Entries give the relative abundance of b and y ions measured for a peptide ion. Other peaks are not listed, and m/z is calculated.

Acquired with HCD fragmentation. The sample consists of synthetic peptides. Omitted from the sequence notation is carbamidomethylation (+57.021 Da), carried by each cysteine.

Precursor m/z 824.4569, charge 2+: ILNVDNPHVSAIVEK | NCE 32
147.113 <31%> <y1>
227.175 <53%> <b2>
276.155 <39%> <y2>
341.218 <77%> <b3>
375.224 <38%> <y3>
440.287 <8%> <b4>
441.756 <13%> <y8++>
488.308 <14%> <y4>
490.282 <11%> <y9++>
547.304 <10%> <y10++>
555.314 <10%> <b5>
559.345 <9%> <y5>
580.807 <6%> <b11++>
604.817 <10%> <y11++>
646.377 <49%> <y6>
654.351 <15%> <y12++>
669.357 <7%> <b6>
711.373 <45%> <y13++>
745.445 <29%> <y7>
767.915 <28%> <y14++>
882.504 <27%> <y8>
903.468 <13%> <b8>
979.557 <100%> <y9>
1002.537 <24%> <b9>
1089.569 <6%> <b10>
1093.600 <26%> <y10>
1160.606 <20%> <b11>
1208.627 <59%> <y11>
1273.690 <19%> <b12>
1307.695 <18%> <y12>
1372.758 <10%> <b13>
1421.738 <26%> <y13>

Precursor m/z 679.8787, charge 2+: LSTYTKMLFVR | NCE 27
175.119 <18%> <y1>
201.123 <10%> <b2>
302.171 <6%> <b3>
397.241 <9%> <y6++>
421.256 <16%> <y3>
447.765 <10%> <y7++>
529.297 <27%> <y8++>
534.340 <18%> <y4>
566.282 <10%> <b5>
579.821 <75%> <y9++>
623.337 <100%> <y10++>
665.380 <52%> <y5>
793.475 <41%> <y6>
825.417 <6%> <b7>
894.523 <67%> <y7>
1057.586 <29%> <y8>
1158.634 <18%> <y9>
1184.638 <6%> <b10>
1245.666 <8%> <y10>

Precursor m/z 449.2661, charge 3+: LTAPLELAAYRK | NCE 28
147.113 <8%> <y1>
215.139 <14%> <b2>
425.743 <3%> <y7++>
466.277 <6%> <y3>
482.285 <4%> <y8++>
530.811 <100%> <y9++>
537.314 <14%> <y4>
566.330 <70%> <y10++>
608.352 <22%> <y5>
616.854 <41%> <y11++>
625.356 <6%> <b6>
721.436 <13%> <y6>
850.478 <17%> <y7>
963.562 <7%> <y8>
1060.615 <6%> <y9>

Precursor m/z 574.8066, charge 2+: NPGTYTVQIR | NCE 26
175.119 <5%> <y1>
212.103 <18%> <b2>
269.124 <4%> <b3>
288.203 <4%> <y2>
370.172 <9%> <b4>
390.224 <2%> <y6++>
416.262 <12%> <y3>
515.330 <15%> <y4>
517.785 <100%> <y9++>
533.235 <2%> <b5>
616.378 <50%> <y5>
634.283 <2%> <b6>
733.352 <1%> <b7>
779.441 <45%> <y6>
880.489 <25%> <y7>
937.510 <34%> <y8>
1034.563 <2%> <y9>

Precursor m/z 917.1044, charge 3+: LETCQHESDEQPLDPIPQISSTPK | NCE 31
147.113 <5%> <y1>
243.134 <20%> <b2>
244.166 <14%> <y2>
345.213 <5%> <y3>
429.240 <28%> <y8++>
519.277 <15%> <y5>
550.719 <6%> <b9++>
615.241 <13%> <b10++>
679.270 <8%> <b11++>
696.890 <12%> <y13++>
769.330 <6%> <b6>
857.473 <100%> <y8>
898.372 <11%> <b7>
1067.609 <65%> <y10>
1100.431 <9%> <b9>
1182.636 <26%> <y11>
1229.474 <21%> <b10>
1357.532 <42%> <b11>
1392.773 <6%> <y13>
1682.696 <6%> <b14>